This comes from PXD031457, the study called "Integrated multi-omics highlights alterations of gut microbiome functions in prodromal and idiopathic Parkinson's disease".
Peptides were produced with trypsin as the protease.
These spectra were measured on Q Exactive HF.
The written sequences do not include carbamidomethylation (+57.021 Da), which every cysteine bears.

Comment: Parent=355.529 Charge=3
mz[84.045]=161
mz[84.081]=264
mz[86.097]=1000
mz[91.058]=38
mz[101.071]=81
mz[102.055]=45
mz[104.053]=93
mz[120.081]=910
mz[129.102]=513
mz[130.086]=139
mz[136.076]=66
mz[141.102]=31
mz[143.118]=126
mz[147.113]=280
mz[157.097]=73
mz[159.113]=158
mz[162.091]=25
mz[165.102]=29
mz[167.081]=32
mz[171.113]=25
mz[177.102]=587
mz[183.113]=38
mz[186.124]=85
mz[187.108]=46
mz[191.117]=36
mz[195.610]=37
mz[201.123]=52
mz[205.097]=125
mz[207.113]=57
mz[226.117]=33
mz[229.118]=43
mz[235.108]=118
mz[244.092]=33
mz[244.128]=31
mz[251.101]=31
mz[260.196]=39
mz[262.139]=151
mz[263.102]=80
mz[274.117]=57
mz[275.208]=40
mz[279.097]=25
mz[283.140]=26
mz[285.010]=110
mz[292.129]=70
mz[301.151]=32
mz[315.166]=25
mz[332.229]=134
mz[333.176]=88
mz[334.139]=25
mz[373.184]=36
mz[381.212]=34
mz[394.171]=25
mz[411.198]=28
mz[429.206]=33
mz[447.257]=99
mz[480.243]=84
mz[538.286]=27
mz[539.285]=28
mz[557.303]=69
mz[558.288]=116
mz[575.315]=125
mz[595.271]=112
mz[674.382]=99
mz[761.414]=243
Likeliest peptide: VGFSVQDGKK [99%]
Bonds covered: 8 of 9 | Neutral mass: 1063.565 Da | Order taken from the database: V1-G2
Assignments: imm. Q-NH3 at 84.045 | imm. K-NH3 at 84.081 | imm. Q at 101.071 | imm. F at 120.081 | a2 at 129.102 | y1-NH3 at 130.086 | y1 at 147.113 | b2 at 157.097 | internal GFS-H2O at 274.117 | y2 at 275.208 | internal GFS at 292.129 | internal DGK at 301.151 | internal SVQ at 315.166 | y3 at 332.229 | b4-H2O at 373.184 | y7++ at 381.212 | internal QDGK at 429.206 | y4 at 447.257 | y5-H2O at 557.303 | y5-NH3 at 558.288 | y5 at 575.315 | y6 at 674.382 | y7 at 761.414